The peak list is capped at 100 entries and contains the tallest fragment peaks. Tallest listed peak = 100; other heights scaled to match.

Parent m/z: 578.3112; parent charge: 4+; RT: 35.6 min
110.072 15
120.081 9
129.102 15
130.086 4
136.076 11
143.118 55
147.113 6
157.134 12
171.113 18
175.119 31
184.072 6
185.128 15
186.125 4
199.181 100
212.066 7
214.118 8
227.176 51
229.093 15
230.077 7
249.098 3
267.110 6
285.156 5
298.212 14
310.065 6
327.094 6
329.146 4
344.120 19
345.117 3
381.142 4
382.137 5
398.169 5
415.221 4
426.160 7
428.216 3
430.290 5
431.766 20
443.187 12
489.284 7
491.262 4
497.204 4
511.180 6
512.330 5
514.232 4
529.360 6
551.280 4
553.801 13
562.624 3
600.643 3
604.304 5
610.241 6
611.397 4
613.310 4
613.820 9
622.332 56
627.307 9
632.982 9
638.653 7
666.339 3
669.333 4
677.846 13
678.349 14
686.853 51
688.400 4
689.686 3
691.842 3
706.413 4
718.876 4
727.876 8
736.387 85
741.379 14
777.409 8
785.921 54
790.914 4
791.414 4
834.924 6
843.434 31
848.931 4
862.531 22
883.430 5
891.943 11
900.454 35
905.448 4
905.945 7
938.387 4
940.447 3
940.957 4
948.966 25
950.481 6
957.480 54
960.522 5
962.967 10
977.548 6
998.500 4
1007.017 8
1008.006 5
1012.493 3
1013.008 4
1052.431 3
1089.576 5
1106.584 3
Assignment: ILAVNNDVVEHEDYAVVVRR (0.99)
Modified residues: none; Monoisotopic mass: 2309.2128 Da; Cleavages seen: 15 of 19
Marked peaks: imm H 110.072, imm Y 136.076, internal AV-CO 143.118, internal LA-CO 157.134, internal AV 171.113, y1 175.119, internal LA 185.128, internal VN-CO 186.125, a2 199.181, internal VN 214.118, b2 227.176, internal NN 229.093, internal ND 230.077, internal EH-H2O 249.098, internal EH 267.110, internal AVN 285.156, b3 298.212, internal NDV 329.146, internal NND 344.120, internal HED 382.137, y10+++ 415.221, internal NDVV 428.216, y3 430.290, y7++ 431.766, internal VNND 443.187, y8++ 489.284, y12+++ 491.262, internal EHED 511.180, y4-NH3 512.330, y4 529.360, y9++ 553.801, y14+++ 562.624, y15+++ 600.643, y5-NH3 611.397, y10-NH3++ 613.820, y10++ 622.332, y16+++ 638.653, y11-H2O++ 677.846, y11-NH3++ 678.349, y11++ 686.853, y12-NH3++ 727.876, y12++ 736.387, y13-NH3++ 777.409, y13++ 785.921, y14-NH3++ 834.924, y14++ 843.434, y7 862.531, y15-NH3++ 891.943, y15++ 900.454, y16-NH3++ 948.966, y16++ 957.480, y8-NH3 960.522, y8 977.548, y17-NH3++ 998.500, y17++ 1007.017, y9-NH3 1089.576, y9 1106.584

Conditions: Precursor fragmentation: HCD. The peptides are synthetic standards.